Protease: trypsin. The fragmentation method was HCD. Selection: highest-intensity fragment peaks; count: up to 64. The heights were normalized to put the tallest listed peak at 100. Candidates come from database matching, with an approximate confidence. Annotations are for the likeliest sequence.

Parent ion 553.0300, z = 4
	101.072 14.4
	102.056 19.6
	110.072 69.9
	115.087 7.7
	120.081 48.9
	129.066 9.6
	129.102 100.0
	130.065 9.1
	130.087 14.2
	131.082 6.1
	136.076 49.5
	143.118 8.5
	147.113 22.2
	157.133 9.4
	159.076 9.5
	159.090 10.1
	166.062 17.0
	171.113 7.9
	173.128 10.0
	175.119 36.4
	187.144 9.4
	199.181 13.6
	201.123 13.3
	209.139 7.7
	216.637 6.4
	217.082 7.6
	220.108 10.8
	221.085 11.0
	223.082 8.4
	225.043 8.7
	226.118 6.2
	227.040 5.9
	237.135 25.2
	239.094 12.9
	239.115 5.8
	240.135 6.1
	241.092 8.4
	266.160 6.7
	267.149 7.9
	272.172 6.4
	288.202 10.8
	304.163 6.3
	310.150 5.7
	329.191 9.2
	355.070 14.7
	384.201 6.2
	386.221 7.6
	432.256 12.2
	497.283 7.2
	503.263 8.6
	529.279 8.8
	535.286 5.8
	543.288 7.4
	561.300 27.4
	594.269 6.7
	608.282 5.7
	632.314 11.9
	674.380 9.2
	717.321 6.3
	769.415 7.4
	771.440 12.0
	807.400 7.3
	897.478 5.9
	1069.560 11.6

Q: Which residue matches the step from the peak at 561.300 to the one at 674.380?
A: A gap of 113.080 fits leucine or isoleucine (L/I), residue mass 113.084.

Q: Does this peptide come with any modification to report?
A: No, none to report.

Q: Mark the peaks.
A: Imm-Q (101.07) | Imm-E (102.06) | Imm-H (110.07) | Imm-F (120.08) | y1 (175.12) | a2 (209.14) | b2 (237.14) | y2 (304.16) | b3 (384.20) | y6²⁺ (386.22) | y3 (432.26) | y9²⁺ (535.29) | y4-H2O (543.29) | y4 (561.30) | b5 (632.31) | y5 (674.38) | y6 (771.44) | y9 (1069.56)

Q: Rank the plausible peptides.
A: VHFFTQDHKPSNPLEKER (confidence 0.90)

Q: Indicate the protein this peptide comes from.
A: Protein phosphatase 1A (PPM1A, P35813), residues 157 to 174.

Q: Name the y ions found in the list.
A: y1, y2, y3, y4, y5, y6 and y9.

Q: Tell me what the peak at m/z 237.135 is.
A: m/z 237.135 is assigned as b2, that is, the first 2 residues (VH), charge 1+.

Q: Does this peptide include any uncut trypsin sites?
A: Missed after K16; count 1.